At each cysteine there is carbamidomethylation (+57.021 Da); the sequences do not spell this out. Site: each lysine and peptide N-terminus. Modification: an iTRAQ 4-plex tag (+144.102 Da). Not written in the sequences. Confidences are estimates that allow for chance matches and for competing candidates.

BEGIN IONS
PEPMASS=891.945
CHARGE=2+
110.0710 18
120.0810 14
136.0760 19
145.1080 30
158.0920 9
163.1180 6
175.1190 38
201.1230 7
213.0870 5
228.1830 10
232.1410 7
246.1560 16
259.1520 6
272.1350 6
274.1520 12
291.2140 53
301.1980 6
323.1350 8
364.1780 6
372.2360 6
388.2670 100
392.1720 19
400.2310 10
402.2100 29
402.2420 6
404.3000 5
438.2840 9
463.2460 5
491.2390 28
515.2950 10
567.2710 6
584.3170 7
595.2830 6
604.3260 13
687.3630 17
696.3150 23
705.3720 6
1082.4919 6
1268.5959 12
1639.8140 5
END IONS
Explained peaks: 175.1190 -> y1, 567.2710 -> y4, 696.3150 -> y5, 1082.4919 -> y9, 1268.5959 -> y11, 274.1520 -> b1, 402.2100 -> b2, 515.2950 -> b3, 158.0920 -> y1-NH3, 272.1350 -> y2-NH3, 584.3170 -> b4-H2O, 246.1560 -> a1, 120.0810 -> imm F, 145.1080 -> whole tag
Assignment: EQISVTLGDEMFNR, confident, 99%
Elemental formula: C73[13C]3H123N20[15N]O26S | Calculated mass: 1781.8740 Da | Share of listed intensity explained: 36% | Bond coverage: 7 of 13 | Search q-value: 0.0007 | Protein: Flagellum-associated coiled-coil domain-containing protein 1 (Flacc1, Q8BVM7) | Measured neutral mass: 1781.875 Da

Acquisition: The sample derives from Mus musculus. Experimental condition: material: sperm; itraq mix: Cmtm4 knockout and wild type. Digested with trypsin. Mass spectrometer used: Q Exactive.